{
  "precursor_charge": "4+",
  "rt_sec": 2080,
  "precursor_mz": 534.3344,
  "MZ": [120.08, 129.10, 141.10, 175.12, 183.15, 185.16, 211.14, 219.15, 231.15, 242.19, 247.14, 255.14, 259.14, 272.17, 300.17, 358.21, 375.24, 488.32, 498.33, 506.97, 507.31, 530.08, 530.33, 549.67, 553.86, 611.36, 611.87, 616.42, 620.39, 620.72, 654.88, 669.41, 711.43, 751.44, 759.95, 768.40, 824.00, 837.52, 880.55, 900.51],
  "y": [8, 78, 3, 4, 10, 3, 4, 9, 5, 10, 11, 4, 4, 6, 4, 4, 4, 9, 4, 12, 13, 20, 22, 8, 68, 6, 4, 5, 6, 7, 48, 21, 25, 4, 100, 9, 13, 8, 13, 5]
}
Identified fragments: y13(2+) (759.95) | y9(2+) (553.86) | y11(2+) (654.88) | y12(2+) (711.43) | precursor-17(4+) M+1 (530.33) | y17(3+) (669.41) | precursor-17(4+) (530.08) | y14(2+) (824.00) | y15(2+) (880.55) | y13(3+) M+1 (507.31) | y13(3+) (506.97) | int. FV (247.14) | int. PL-28 (183.15) | int. LK (242.19) | b4 (488.32) | int. FV-28 (219.15) | y7 (837.52) | y14(3+) (549.67) | Imm-F (120.08) | y16(3+) M+1 (620.72) | y2 (272.17) | y16(3+) (620.39) | b5 (616.42) | b2-17 (259.14) | b3-17 (358.21) | y2-17 (255.14) | b3 (375.24) | y13-17(2+) (751.44) | y1 (175.12) | int. PL (211.14)
Top candidate: KFVLKPLSDIRPELILPR (prob. 0.99)
PTMs: none
Molecular formula: C101H172N26O24
Calculated mass: 2133.3038 Da
Error: +2.2 ppm
Matched intensity: 80%
Cleavages seen: 11 of 17
Source protein: 2-amino-4-hydroxy-6-hydroxymethyldihydropteridine pyrophosphokinase (Amuc_0256, B2UMF0)
Location: 126-143
Species: Akkermansia muciniphila
Residues whose order the peaks leave open: S8-D9, I10-R11, P12-L16

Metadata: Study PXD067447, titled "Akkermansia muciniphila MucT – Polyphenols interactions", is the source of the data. Organism: Akkermansia muciniphila ATCC BAA-835. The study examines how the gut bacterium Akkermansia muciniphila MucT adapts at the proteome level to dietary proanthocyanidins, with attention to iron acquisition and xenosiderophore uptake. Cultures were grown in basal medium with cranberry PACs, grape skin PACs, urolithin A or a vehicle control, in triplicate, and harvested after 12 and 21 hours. The sample: strain: MucT (ATCC BAA-835); material: cells; medium: basal medium; treatment: vehicle control; time: 21 h. The enzyme used for digestion was trypsin. Instrument: Orbitrap Exploris 480; fragmentation: HCD.